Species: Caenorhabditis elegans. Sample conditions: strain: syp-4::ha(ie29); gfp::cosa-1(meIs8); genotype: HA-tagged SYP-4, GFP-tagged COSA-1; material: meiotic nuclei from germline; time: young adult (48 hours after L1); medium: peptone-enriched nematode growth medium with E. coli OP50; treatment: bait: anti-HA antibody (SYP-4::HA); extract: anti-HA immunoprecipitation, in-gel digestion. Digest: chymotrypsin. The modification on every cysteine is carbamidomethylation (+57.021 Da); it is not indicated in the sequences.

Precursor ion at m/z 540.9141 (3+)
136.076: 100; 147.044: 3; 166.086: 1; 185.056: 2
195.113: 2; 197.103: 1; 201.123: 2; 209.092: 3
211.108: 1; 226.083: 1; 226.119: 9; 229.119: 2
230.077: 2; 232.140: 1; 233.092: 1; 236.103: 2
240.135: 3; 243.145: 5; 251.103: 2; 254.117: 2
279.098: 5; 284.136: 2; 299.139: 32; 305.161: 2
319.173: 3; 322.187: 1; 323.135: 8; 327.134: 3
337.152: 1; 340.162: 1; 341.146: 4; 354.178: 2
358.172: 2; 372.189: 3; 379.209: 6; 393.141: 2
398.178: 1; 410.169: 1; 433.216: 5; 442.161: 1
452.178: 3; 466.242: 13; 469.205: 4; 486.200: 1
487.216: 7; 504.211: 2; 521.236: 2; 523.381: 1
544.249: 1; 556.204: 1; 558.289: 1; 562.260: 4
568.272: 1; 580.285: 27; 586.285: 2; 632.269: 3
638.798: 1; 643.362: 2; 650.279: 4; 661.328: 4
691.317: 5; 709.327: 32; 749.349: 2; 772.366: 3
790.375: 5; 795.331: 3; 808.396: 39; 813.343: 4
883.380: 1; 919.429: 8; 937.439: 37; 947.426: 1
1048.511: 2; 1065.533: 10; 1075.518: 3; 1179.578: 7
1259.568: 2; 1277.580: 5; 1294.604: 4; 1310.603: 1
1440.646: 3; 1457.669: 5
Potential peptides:
* YYDNKEVENSGRF (prob. 99%)
PTMs: none
Explained intensity: 79%
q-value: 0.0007
Protein: Disorganized muscle protein 1 (dim-1, Q18066)
Organism: Caenorhabditis elegans
Neutral mass: 1619.720 Da
Stretches of unproven order: none
Identified fragments: 136.076 immonium Y, 808.396 y7, 937.439 y8, 299.139 a2, 709.327 y6, 580.285 y5, 466.242 y4, 1065.533 y9, 919.429 y8-H2O, 1179.578 y10, 487.216 internal-DNKE, 379.209 y3, 1277.580 y11-NH3, 243.145 internal-NK, 279.098 internal-YD, 1457.669 y12, 691.317 y6-H2O, 1294.604 y11, 813.343 b6, 650.279 b11²⁺, 1440.646 y12-NH3, 372.189 internal-NKE, 327.134 b2, 795.331 b6-H2O, 305.161 y2-NH3, 1048.511 y9-NH3, 358.172 internal-DNK, 251.103 internal-YD-CO, 230.077 internal-DN, 393.141 internal-YDN, 521.236 b8²⁺, 201.123 internal-EV-CO, 354.178 internal-NKE-H2O, 229.119 internal-EV, 638.798 y11-H2O²⁺, 442.161 b3, 556.204 b4, 166.086 y1, 322.187 y2, 211.108 internal-EV-H2O